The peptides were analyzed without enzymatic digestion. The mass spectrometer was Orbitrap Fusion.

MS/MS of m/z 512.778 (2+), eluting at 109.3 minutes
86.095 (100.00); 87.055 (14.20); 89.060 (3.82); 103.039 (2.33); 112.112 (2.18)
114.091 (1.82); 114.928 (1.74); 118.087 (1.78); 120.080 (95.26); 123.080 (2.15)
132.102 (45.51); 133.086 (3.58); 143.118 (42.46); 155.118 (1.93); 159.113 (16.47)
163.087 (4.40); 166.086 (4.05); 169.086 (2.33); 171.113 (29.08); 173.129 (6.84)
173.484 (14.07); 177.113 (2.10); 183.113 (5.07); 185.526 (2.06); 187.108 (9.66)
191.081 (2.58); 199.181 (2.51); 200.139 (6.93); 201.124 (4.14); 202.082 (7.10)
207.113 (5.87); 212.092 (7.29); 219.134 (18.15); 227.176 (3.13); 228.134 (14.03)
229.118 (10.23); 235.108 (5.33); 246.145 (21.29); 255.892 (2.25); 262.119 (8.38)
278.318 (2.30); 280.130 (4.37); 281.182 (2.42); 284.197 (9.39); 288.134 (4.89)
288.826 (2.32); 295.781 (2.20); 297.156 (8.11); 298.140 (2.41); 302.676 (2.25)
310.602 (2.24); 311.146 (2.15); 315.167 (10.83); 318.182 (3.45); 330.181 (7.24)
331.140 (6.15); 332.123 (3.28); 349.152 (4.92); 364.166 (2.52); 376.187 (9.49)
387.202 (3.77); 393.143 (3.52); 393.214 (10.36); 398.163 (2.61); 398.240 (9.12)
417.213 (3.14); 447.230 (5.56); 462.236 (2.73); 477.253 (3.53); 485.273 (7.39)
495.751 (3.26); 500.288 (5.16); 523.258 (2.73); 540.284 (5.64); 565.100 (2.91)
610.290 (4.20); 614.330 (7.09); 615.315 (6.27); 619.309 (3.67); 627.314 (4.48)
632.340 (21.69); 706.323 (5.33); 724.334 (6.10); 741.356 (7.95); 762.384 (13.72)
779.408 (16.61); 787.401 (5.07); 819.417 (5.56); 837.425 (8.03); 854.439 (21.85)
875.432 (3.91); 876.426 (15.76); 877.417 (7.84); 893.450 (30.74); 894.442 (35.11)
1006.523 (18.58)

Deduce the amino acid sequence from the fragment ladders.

Precursor record: m/z 512.778 | charge 2+ | neutral mass 1023.541 Da.

y series (read from the C-terminus; start 19.018, water plus a proton):
y1 132.102: +113.084 = L/I
y2 246.145: +114.043 = N
y3 393.214: +147.069 = F
y4 540.284: +147.070 = F
y5 627.314: +87.030 = S
y6 741.356: +114.042 = N
y7 854.439: +113.083 = L/I
From the final y ion to the full peptide (MH+): 170.11 = a mass that would fit A + V, or G + L/I

b ladder, starting at 1.007 for a proton, read from the N-terminus:
b2 171.113: +170.106 = a mass that would fit A + V, or G + L/I
b3 284.197: +113.084 = L/I
b4 398.240: +114.043 = N
b5 485.273: +87.033 = S
b6 632.340: +147.067 = F
b7 779.408: +147.068 = F
b8 893.450: +114.042 = N
Remainder from the last b ion to MH+ minus water: 113.09 = L/I

Putting the steps together: [170.106]LNSFFNL. This is not a full sequence. I and L are not distinguished.

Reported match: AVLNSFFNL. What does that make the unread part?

Gap 170.106 -> AV (170.106)
Whole peptide: calculated 1023.539 Da, measured 1023.541.

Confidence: 0.99
Marked peaks:
86.10,imm L/I
87.06,imm N
114.09,y(1)-H2O
120.08,imm F
132.10,y(1)
143.12,a(2)
171.11,b(2)
202.08,NS internal
207.11,SF-CO internal
228.13,y(2)-H2O
229.12,y(2)-NH3
235.11,SF internal
246.15,y(2)
262.12,FN internal
284.20,b(3)
297.16,LNS-H2O internal
315.17,LNS internal
331.14,NSF-H2O internal
349.15,NSF internal
376.19,y(3)-NH3
393.21,y(3)
398.24,b(4)
462.24,LNSF internal
485.27,b(5)
523.26,y(4)-NH3
540.28,y(4)
610.29,y(5)-NH3
614.33,b(6)-H2O
615.32,b(6)-NH3
627.31,y(5)
632.34,b(6)
724.33,y(6)-NH3
741.36,y(6)
762.38,b(7)-NH3
779.41,b(7)
854.44,y(7)
876.43,b(8)-NH3
893.45,b(8)